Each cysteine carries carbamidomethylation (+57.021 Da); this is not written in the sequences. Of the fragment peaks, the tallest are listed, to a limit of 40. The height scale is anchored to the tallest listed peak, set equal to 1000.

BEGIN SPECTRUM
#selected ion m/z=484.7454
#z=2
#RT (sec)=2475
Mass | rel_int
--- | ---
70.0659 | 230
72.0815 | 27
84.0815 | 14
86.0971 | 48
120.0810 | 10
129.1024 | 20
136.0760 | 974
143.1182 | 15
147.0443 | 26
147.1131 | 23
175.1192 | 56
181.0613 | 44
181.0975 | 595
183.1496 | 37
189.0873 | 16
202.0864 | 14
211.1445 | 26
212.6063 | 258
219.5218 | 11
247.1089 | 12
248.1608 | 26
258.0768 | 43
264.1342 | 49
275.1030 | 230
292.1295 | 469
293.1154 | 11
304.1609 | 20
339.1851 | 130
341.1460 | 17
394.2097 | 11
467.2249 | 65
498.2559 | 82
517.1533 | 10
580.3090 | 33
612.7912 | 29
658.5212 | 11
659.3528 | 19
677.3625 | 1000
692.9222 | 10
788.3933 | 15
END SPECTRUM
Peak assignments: 175.1192 y1, 304.1609 y2, 467.2249 y3, 580.3090 y4, 677.3625 y5, 339.1851 y5++, 292.1295 b2, 659.3528 y5-H2O, 788.3933 y6-NH3, 394.2097 y6-H2O++, 275.1030 b2-NH3, 264.1342 a2, 183.1496 internal-PL-CO, 211.1445 internal-PL, 293.1154 internal-YE, 70.0659 immonium P, 86.0971 immonium L/I, 136.0760 immonium Y
Call: YQPLYER
P(correct): 0.99
Theoretical neutral mass: 967.4763 Da
Share of listed intensity explained: 72%
Bond coverage: 5 of 6
Protein match: Nucleosome assembly protein 1-like 1 (CNAG_02091, J9VML6)
Protein positions: 137-143
Species: Cryptococcus neoformans
Measured neutral mass: 967.476 Da
Order not fixed by the main ion series: Y1-Q2

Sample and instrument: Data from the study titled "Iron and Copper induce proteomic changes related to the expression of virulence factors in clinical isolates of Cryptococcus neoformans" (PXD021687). The analysed material came from Cryptococcus neoformans VNI. Recorded for this sample: strain: clinical isolate 2807 (VNI); material: cytoplasmic protein extract of yeast cells; medium: minimal medium. Protein cleavage by trypsin. Run on Q Exactive HF.